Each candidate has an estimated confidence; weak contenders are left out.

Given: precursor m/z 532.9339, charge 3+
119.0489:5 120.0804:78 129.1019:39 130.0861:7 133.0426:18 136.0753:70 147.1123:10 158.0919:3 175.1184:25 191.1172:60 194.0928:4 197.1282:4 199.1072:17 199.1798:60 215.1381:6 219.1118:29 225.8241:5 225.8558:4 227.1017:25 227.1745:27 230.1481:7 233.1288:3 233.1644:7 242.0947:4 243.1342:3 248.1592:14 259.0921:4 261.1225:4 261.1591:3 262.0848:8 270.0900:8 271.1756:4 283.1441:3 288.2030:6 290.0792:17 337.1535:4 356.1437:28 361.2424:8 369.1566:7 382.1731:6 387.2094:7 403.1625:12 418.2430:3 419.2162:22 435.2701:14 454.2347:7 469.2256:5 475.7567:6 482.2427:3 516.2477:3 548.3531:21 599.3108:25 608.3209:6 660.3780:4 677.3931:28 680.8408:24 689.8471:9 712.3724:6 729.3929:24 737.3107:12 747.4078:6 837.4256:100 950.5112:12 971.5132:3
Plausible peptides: {"AFYPEEISS(-18.01)MVLTK": "likely", "AFYPEEIS(-18.01)SMVLTK": "unlikely"}
The doubt is over which residue is modified.
Neutral mass: 1595.780 Da
Fragment annotation, assuming the first: 120.0804 (immonium F), 129.1019 (y_1-H2O), 130.0861 (y_1-NH3), 136.0753 (immonium Y), 147.1123 (y_1), 191.1172 (a_2), 197.1282 (int. LT-H2O), 199.1072 (int. PE-CO), 215.1381 (int. LT), 219.1118 (b_2), 227.1017 (int. PE), 230.1481 (y_2-H2O), 233.1288 (int. YP-CO), 243.1342 (int. EI), 248.1592 (y_2), 259.0921 (int. EE), 261.1225 (int. YP), 356.1437 (int. PEE), 361.2424 (y_3), 382.1731 (b_3), 469.2256 (int. PEEI), 599.3108 (y_11-H2O²⁺), 608.3209 (y_11²⁺), 660.3780 (y_6), 680.8408 (y_12-H2O²⁺), 689.8471 (y_12²⁺), 729.3929 (y_7-H2O), 737.3107 (b_6), 747.4078 (y_7), 971.5132 (y_9-H2O)

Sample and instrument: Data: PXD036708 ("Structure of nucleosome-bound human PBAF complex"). Species of origin: Homo sapiens. Recorded for this sample: strain: Expi293F; material: purified recombinant PBAF complex bound to acetylated nucleosome; treatment: DSS cross-linking with ADP-BeF3. Digest: trypsin. The measurements used Q Exactive as the mass spectrometer and HCD for fragmentation.